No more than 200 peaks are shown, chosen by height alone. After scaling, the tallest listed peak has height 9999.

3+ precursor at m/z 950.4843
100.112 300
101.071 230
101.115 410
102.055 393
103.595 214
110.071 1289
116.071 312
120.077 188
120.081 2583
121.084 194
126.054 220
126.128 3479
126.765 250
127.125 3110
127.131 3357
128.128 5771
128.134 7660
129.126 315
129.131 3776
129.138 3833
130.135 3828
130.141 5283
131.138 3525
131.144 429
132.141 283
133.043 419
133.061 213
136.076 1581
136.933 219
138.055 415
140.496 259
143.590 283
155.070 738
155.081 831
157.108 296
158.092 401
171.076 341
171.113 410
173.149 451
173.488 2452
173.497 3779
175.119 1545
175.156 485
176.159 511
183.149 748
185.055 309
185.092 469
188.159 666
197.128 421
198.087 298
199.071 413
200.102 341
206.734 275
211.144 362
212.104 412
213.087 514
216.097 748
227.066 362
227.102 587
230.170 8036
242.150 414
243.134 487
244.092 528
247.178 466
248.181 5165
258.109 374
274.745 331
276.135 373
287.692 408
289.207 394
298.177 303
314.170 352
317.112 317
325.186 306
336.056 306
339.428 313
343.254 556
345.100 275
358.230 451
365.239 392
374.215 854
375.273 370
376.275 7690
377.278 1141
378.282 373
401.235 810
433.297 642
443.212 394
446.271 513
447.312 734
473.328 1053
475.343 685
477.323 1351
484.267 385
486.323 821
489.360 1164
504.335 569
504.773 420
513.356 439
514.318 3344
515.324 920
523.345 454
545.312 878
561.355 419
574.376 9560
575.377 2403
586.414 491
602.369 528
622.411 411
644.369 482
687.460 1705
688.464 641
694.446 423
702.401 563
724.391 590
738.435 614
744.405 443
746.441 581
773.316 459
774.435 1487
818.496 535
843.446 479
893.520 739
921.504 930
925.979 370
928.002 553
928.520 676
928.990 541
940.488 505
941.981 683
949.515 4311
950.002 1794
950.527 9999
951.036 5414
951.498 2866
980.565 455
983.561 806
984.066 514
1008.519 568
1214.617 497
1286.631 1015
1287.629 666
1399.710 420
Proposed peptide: (tmt)-NGLPYFSYDLGSGDTNTMIPTK(tmt)
Confidence in the match: near certain, 99%
Formula: C122[13C]8H199N27[15N]2O40S
Precursor mass error: -1.7 ppm
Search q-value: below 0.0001
Measured neutral mass: 2848.431 Da
Stretches of unproven order: N1-G2, P4-Y5, S7-D9, G11-T17
Peak assignments:
120.08	immonium F
121.08	immonium F iso1
126.13	tag reporter
127.13	tag reporter
127.13	tag reporter
128.13	tag reporter
128.13	tag reporter
129.13	tag reporter
129.13	tag reporter
129.14	tag reporter
130.14	tag reporter
130.14	tag reporter
131.14	tag reporter
131.14	tag reporter
132.14	tag reporter iso1
136.08	immonium Y
230.17	cleaved tag
287.69	y3++
376.28	y1
377.28	y1 iso1
378.28	y1 iso2
401.24	b2
477.32	y2
486.32	a3
514.32	b3
515.32	b3 iso1
574.38	y3
575.38	y3 iso1
687.46	y4
688.46	y4 iso1
746.44	a5
773.32	int(PYFSYD)
774.44	b5
818.50	y5
921.50	b6
1286.63	b9
1287.63	b9 iso1
1399.71	b10

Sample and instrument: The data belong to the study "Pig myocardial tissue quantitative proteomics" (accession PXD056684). The sample under study is from Sus scrofa domesticus. Experimental condition: strain: Large White; material: myocardial tissue. Protein digestion was performed with trypsin. The measurements used Orbitrap Fusion as the mass spectrometer and HCD for fragmentation.